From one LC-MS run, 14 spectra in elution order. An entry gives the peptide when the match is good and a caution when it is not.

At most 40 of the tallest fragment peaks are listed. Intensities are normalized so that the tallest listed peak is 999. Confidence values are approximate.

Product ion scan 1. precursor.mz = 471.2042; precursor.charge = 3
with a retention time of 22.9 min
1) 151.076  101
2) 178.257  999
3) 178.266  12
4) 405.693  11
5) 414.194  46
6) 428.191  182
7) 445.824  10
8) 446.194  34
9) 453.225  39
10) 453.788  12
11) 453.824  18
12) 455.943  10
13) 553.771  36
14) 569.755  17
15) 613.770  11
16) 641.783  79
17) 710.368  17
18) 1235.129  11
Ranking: no confident match

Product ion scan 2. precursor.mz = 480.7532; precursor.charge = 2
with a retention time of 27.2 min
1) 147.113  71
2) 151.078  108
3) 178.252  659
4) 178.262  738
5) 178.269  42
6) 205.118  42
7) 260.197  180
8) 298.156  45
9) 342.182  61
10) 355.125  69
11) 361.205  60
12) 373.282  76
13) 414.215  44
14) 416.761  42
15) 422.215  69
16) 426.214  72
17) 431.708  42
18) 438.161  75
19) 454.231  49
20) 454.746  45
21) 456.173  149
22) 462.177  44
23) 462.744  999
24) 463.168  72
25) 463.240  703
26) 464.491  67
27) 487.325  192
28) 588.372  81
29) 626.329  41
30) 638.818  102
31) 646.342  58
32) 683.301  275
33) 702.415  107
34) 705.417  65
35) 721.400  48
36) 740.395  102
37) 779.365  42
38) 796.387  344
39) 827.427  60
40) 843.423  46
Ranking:
* EENTNILK: 99%
Formula: C40H69N11O16
Explained intensity: 25%
Backbone bonds with an ion: 6 of 7
Ions assigned:
* 147.113 = y1
* 260.197 = y2
* 373.282 = y3
* 487.325 = y4
* 588.372 = y5
* 702.415 = y6
* 355.125 = b3-18
* 456.173 = b4-18
* 683.301 = b6-18
* 796.387 = b7-18

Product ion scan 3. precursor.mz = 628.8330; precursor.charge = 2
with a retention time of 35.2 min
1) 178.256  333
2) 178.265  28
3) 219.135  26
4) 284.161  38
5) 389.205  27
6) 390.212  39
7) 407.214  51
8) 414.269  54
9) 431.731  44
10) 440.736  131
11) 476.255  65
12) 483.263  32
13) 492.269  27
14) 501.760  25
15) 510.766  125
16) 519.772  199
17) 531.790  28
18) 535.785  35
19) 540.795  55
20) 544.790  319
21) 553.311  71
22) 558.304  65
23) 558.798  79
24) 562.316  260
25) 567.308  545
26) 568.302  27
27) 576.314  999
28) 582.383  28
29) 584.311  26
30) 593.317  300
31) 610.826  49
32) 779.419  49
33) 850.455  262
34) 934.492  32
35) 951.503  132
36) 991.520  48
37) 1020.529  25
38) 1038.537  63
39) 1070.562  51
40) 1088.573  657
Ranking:
* APPGGRSNITSLS: 99%
Formula: C52H89N17O19
Explained intensity: 73%
Backbone bonds with an ion: 8 of 12
Ions assigned:
* 219.135 = y2
* 407.214 = y4
* 934.492 = y9
* 991.520 = y10
* 1088.573 = y11
* 544.790 = y11^2+
* 593.317 = y12^2+
* 850.455 = b9
* 951.503 = b10
* 476.255 = b10^2+
* 1038.537 = b11
* 519.772 = b11^2+
* 576.314 = b12^2+
* 389.205 = y4-18
* 1070.562 = y11-18
* 535.785 = y11-18^2+
* 584.311 = y12-18^2+
* 1020.529 = b11-18
* 510.766 = b11-18^2+
* 567.308 = b12-18^2+

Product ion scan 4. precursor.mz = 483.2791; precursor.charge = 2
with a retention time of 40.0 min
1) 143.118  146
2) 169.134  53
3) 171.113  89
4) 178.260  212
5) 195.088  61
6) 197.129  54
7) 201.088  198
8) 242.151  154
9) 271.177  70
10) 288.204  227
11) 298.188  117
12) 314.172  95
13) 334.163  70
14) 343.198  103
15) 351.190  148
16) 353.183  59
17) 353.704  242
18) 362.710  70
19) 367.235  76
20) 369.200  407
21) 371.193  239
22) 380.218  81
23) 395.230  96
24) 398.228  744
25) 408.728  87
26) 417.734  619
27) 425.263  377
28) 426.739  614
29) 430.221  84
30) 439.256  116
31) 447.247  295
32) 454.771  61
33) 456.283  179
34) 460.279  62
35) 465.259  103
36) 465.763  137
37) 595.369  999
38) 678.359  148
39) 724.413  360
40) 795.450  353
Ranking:
* GLAELGHRL: 98%
Formula: C42H72N14O12
Explained intensity: 70%
Backbone bonds with an ion: 7 of 8
Ions assigned:
* 288.204 = y2
* 425.263 = y3
* 595.369 = y5
* 298.188 = y5^2+
* 724.413 = y6
* 362.710 = y6^2+
* 795.450 = y7
* 398.228 = y7^2+
* 454.771 = y8^2+
* 171.113 = b2
* 242.151 = b3
* 371.193 = b4
* 678.359 = b7
* 417.734 = b8^2+
* 271.177 = y2-17
* 465.259 = y4-17
* 353.704 = y6-18^2+
* 353.183 = b4-18
* 408.728 = b8-18^2+
* 143.118 = a2
* 343.198 = a4
* 195.088 = internal GH
* 201.088 = internal AE
* 314.172 = internal LAE
* 351.190 = internal GHR

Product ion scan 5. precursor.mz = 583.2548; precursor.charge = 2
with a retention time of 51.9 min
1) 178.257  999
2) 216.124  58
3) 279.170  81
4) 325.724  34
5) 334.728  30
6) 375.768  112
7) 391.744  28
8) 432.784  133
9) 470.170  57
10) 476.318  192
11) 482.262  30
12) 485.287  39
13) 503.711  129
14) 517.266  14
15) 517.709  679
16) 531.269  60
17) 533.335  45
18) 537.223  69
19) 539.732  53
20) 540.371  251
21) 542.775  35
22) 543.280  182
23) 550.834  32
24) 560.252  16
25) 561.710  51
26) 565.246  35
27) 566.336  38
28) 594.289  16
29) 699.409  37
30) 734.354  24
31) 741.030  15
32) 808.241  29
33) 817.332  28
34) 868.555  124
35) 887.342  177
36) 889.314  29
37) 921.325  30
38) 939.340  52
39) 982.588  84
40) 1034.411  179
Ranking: unidentified

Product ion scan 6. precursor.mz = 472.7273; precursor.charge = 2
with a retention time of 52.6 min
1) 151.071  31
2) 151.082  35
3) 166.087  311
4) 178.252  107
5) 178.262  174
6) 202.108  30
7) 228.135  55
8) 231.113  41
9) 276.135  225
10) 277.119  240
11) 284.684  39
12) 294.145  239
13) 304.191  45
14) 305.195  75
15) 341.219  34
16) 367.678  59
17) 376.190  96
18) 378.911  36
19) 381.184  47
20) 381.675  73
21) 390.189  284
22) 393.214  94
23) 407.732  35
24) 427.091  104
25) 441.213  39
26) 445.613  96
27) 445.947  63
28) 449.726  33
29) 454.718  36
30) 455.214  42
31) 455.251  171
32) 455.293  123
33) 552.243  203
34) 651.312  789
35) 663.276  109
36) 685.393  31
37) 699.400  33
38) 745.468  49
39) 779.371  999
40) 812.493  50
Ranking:
* DEHGLVQF: 75%
Ions assigned:
* 166.087 = y1
* 294.145 = y2
* 393.214 = y3
* 552.243 = b5
* 651.312 = b6
* 779.371 = b7
* 390.189 = b7^2+
* 276.135 = y2-18
* 277.119 = y2-17
* 376.190 = y3-17
* 381.184 = b7-18^2+
* 381.675 = b7-17^2+
* 228.135 = internal VQ
* 341.219 = internal LVQ

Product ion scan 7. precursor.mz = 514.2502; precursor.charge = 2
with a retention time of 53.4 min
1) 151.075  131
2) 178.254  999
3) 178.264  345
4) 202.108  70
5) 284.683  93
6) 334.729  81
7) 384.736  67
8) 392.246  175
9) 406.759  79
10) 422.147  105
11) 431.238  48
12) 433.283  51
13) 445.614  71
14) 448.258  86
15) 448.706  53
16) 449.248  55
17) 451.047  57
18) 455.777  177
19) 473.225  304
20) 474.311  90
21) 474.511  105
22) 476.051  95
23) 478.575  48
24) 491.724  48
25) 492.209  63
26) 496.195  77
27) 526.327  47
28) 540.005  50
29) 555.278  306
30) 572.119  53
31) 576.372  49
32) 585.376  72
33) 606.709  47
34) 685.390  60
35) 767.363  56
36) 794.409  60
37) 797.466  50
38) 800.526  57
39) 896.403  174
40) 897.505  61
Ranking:
* PELTNPDEL: 75%
Ions assigned:
* 473.225 = y4
* 555.278 = b5
* 767.363 = b7
* 896.403 = b8

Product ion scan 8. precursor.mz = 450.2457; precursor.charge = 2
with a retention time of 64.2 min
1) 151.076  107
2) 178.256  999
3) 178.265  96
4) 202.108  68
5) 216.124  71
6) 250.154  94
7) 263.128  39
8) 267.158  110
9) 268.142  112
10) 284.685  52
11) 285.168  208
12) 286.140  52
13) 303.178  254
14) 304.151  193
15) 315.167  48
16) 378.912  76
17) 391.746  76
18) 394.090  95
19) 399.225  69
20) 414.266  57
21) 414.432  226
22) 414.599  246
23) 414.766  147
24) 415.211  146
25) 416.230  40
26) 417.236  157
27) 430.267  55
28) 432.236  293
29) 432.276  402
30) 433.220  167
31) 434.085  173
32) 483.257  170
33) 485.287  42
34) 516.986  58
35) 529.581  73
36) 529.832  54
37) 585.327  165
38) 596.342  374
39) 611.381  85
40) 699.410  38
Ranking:
* SLNPALDGL: 60%
Ions assigned:
* 304.151 = y3
* 417.236 = y4
* 585.327 = y6
* 315.167 = b3
* 483.257 = b5
* 596.342 = b6
* 286.140 = y3-18
* 399.225 = y4-18

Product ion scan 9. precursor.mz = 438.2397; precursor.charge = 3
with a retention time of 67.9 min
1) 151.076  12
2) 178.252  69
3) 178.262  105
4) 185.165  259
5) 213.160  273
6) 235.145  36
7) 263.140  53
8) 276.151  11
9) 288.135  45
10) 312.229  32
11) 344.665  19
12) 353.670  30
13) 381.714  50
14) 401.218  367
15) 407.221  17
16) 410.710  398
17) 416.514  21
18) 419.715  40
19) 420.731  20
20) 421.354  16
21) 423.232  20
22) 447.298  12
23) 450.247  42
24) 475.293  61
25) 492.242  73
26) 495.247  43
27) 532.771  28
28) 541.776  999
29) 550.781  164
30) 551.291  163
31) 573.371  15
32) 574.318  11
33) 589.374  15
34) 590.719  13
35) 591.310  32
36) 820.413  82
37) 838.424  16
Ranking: unknown

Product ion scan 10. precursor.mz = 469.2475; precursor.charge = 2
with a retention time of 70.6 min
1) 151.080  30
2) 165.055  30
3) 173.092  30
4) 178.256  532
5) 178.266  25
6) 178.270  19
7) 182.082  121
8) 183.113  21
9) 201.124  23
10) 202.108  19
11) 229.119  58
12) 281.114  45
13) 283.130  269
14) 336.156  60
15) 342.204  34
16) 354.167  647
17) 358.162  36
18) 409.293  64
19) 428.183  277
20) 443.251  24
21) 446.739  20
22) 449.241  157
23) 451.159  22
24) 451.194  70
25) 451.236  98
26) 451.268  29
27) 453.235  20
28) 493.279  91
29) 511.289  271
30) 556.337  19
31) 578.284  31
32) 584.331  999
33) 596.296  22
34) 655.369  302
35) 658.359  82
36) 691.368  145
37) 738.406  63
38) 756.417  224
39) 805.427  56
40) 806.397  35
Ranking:
* LDIEIATY: 75%
* LDLEIATY: 10%
These differ only by I and L, which have the same mass.
Ions assigned for the leading candidate:
* 182.082 = y1
* 283.130 = y2
* 354.167 = y3
* 596.296 = y5
* 229.119 = b2
* 342.204 = b3
* 584.331 = b5
* 655.369 = b6
* 756.417 = b7
* 336.156 = y3-18
* 449.241 = y4-18
* 578.284 = y5-18
* 691.368 = y6-18
* 806.397 = y7-18
* 453.235 = b4-18
* 738.406 = b7-18
* 201.124 = a2
* 556.337 = a5
* 173.092 = internal AT
* 358.162 = internal DIE

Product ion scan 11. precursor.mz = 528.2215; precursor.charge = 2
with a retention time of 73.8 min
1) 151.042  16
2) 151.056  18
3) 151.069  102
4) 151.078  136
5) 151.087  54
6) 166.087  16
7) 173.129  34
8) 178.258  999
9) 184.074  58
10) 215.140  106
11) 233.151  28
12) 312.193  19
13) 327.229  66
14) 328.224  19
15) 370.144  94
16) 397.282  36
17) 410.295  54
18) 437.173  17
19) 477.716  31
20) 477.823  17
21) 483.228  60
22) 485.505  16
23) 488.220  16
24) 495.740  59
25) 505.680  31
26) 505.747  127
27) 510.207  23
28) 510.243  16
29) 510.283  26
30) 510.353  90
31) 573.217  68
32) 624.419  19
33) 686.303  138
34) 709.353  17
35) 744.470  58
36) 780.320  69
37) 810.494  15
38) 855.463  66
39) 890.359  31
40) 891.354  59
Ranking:
* DENDVITCF: 60%
Ions assigned:
* 166.087 = y1
* 370.144 = y3
* 483.228 = y4
* 573.217 = b5
* 686.303 = b6
* 890.359 = b8

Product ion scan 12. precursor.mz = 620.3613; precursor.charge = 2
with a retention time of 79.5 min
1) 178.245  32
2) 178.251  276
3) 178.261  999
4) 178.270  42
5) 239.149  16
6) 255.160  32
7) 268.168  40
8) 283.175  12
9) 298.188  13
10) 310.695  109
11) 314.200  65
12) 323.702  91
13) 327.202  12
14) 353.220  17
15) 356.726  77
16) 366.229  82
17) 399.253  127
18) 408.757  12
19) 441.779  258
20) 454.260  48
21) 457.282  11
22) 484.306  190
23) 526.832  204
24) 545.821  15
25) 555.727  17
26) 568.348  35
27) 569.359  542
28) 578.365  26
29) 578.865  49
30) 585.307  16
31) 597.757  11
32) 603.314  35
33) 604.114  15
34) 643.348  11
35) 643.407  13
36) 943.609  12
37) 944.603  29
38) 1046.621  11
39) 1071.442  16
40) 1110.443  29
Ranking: unidentified

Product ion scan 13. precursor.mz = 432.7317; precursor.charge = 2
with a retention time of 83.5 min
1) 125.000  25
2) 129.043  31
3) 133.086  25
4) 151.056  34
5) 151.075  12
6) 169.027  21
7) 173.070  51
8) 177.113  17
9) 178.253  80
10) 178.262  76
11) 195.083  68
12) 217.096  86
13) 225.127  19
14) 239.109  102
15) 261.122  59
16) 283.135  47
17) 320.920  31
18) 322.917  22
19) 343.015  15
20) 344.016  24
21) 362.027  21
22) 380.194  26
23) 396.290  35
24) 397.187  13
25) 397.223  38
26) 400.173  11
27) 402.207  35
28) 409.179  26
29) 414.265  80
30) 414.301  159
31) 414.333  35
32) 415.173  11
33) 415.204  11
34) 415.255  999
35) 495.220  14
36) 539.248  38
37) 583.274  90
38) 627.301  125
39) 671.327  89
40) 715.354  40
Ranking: no peptide assigned

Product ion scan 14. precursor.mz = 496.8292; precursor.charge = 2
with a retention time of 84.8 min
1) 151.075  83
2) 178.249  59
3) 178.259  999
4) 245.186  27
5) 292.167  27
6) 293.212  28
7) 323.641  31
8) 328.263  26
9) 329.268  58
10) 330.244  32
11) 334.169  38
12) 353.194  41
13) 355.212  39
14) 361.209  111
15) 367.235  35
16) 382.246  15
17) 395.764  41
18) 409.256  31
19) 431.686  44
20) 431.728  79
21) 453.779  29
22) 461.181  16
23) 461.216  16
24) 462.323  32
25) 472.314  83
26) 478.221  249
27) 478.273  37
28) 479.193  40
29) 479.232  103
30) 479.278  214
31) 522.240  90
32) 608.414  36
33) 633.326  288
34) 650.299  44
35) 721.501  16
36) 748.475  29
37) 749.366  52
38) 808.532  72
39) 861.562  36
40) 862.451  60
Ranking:
* ALSIILHLI: 90%
Formula: C48H85N11O11
Explained intensity: 9%
Backbone bonds with an ion: 6 of 8
Ions assigned:
* 245.186 = y2
* 382.246 = y3
* 608.414 = y5
* 721.501 = y6
* 808.532 = y7
* 748.475 = b7
* 861.562 = b8
* 395.764 = y7-18^2+
* 367.235 = b4-18

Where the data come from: Sampled organism(s): Homo sapiens. Immunopeptidomics atlas of medulloblastoma: HLA class I and class II peptides were immunoprecipitated from tumors of patients and sequenced by LC-MS/MS to find tumor-associated antigens, compared against a benign immunopeptidome database and integrated with transcriptomic and epigenetic data. Each tumor gives HLA class I and, for some, class II eluates, often with repeated injections. Sample details: material: brain tumor tissue; clinical group: medulloblastoma; extract: HLA class I immunoprecipitation (W6/32). These peptides were analyzed without prior protease digestion. Spectra were acquired by CID fragmentation; the instrument was Orbitrap Fusion Lumos.